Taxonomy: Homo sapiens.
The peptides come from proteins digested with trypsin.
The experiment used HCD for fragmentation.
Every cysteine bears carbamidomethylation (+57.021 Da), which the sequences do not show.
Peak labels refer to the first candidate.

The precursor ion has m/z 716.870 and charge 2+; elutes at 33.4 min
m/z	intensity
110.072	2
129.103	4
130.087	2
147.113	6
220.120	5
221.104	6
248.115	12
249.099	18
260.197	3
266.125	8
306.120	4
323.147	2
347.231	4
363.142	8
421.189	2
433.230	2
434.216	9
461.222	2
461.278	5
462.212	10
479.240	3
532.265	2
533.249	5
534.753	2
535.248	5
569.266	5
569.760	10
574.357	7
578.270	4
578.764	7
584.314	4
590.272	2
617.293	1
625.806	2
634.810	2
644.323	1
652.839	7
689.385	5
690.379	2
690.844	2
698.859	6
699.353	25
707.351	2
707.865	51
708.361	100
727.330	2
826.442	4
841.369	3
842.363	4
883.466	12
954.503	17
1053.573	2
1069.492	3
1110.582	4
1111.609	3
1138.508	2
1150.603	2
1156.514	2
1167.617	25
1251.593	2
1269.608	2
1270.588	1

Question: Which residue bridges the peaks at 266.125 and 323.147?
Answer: Observed 57.022, residue mass 57.021, matched to glycine (G).

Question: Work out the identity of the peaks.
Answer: 110.07 (immonium H), 129.10 (y1-H2O), 130.09 (y1-NH3), 147.11 (y1), 248.12 (b2-H2O), 249.10 (b2-NH3), 260.20 (y2), 266.13 (b2), 306.12 (b3-NH3), 323.15 (b3), 347.23 (y3), 363.14 (b4-NH3), 421.19 (b9-H2O++), 433.23 (y8-H2O++), 461.22 (b5-H2O), 461.28 (y4), 462.21 (b5-NH3), 479.24 (b5), 532.27 (b6-H2O), 533.25 (b6-NH3), 534.75 (b11-H2O++), 535.25 (b11-NH3++), 574.36 (y5), 578.27 (b12-H2O++), 578.76 (b12-NH3++), 584.31 (y12++), 590.27 (b7-NH3), 634.81 (b13-H2O++), 644.32 (y13-NH3++), 652.84 (y13++), 689.39 (y6), 707.87 (precursor-H2O++), 708.36 (precursor-NH3++), 727.33 (b8-NH3), 826.44 (y7), 841.37 (b9-H2O), 842.36 (b9-NH3), 883.47 (y8), 954.50 (y9), 1053.57 (y10), 1069.49 (b11-NH3), 1156.51 (b12-NH3), 1167.62 (y12), 1269.61 (b13-NH3)

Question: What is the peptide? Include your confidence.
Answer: QHGGVAGHDLNSLK
Est. probability: 99%

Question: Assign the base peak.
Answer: m/z 708.361 is due to precursor-NH3++, that is, the whole peptide after loss of ammonia.

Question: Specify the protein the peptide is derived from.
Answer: Protein FAM200C (FAM200C, Q8IZ13), residues 54 to 67.

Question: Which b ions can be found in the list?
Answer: b2, b3 and b5.